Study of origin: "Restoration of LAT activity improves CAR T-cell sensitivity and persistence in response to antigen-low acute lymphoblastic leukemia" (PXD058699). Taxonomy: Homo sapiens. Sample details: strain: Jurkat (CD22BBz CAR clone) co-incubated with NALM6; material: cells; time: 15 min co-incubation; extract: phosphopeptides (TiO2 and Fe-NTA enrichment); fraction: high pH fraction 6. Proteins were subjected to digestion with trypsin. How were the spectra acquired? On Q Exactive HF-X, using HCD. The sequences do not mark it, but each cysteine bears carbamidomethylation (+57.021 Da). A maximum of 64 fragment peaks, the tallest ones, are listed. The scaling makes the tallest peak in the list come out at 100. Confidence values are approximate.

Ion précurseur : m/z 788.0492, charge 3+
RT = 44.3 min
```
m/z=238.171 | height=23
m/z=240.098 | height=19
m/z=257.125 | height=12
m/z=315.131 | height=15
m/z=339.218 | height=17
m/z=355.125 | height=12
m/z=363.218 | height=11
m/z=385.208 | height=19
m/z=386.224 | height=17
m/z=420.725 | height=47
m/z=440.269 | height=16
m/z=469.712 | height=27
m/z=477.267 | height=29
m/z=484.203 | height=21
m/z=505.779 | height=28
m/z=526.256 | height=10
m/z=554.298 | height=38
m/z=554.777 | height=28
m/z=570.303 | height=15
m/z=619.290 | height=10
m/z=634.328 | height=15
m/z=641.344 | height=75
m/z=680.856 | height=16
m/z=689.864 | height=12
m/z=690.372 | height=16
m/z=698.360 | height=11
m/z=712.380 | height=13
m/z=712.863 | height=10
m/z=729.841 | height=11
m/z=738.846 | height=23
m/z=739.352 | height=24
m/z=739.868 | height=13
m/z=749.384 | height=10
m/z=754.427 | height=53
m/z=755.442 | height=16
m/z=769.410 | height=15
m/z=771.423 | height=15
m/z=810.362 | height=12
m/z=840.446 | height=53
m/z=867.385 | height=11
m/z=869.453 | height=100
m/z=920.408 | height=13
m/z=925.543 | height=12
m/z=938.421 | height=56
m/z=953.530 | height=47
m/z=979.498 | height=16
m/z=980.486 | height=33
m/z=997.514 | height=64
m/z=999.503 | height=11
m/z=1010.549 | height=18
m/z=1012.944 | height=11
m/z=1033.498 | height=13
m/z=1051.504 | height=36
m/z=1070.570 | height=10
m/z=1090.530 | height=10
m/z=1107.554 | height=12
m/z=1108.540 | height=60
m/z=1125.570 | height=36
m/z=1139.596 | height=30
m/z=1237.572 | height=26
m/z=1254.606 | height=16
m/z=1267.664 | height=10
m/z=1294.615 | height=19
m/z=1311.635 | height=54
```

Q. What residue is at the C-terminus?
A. K, lysine.

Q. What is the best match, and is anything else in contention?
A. S(ph)PGR(+6)PTQGALGEQQDLSNTTSK(+4), 98%

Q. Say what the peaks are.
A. 238.171 y2, 339.218 y3, 440.269 y4, 641.344 y6, 754.427 y7, 869.453 y8, 997.514 y9, 1125.570 y10, 1254.606 y11, 1311.635 y12, 712.863 y13++, 484.203 b4, 810.362 b7, 867.385 b8, 938.421 b9, 469.712 b9++, 1051.504 b10, 526.256 b10++, 1237.572 b12, 619.290 b12++, 979.498 y9-H2O, 980.486 y9-NH3, 1107.554 y10-H2O, 554.777 y10-NH3++, 1294.615 y12-NH3, 739.868 y14-NH3++, 386.224 b4-H3PO4, 712.380 b7-H3PO4, 769.410 b8-H3PO4, 385.208 b8-H3PO4++, 840.446 b9-H3PO4, 920.408 b9-H2O, 420.725 b9-H3PO4++, 953.530 b10-H3PO4, 1033.498 b10-H2O, 477.267 b10-H3PO4++, 1010.549 b11-H3PO4, 505.779 b11-H3PO4++, 1139.596 b12-H3PO4, 570.303 b12-H3PO4++, 1267.664 b13-H3PO4, 634.328 b13-H3PO4++, 698.360 b14-H3PO4++, 257.125 internal-QQ, 315.131 internal-GEQ

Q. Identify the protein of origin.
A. Transcriptional activator GLI3 (GLI3, P10071), residues 664 to 685.